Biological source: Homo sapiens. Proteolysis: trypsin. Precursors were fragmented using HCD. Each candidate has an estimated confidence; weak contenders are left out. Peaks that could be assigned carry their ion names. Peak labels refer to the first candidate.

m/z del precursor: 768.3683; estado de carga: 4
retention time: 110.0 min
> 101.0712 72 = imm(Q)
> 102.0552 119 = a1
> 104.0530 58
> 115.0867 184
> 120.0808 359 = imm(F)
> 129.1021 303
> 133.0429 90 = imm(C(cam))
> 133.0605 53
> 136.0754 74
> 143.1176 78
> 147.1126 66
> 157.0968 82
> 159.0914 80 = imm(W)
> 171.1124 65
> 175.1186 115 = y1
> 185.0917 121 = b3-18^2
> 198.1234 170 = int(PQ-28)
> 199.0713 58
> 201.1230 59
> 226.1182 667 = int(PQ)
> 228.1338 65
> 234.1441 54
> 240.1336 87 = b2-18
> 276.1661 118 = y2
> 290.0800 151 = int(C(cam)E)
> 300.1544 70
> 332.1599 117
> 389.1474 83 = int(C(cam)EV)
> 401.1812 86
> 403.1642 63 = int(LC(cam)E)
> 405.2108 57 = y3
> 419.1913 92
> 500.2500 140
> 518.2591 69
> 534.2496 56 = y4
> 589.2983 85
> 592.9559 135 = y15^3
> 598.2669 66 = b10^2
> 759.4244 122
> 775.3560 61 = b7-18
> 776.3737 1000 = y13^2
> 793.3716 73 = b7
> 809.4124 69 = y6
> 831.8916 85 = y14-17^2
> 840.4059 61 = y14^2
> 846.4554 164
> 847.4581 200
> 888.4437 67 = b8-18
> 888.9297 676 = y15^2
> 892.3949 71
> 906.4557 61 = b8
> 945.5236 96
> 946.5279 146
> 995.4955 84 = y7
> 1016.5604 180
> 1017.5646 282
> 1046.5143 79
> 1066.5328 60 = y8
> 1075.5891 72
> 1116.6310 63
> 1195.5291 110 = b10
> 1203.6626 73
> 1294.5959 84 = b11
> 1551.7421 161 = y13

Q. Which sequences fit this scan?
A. EKESATFLC(cam)EVPQPSTEAAWFKEETR
How sure: 99%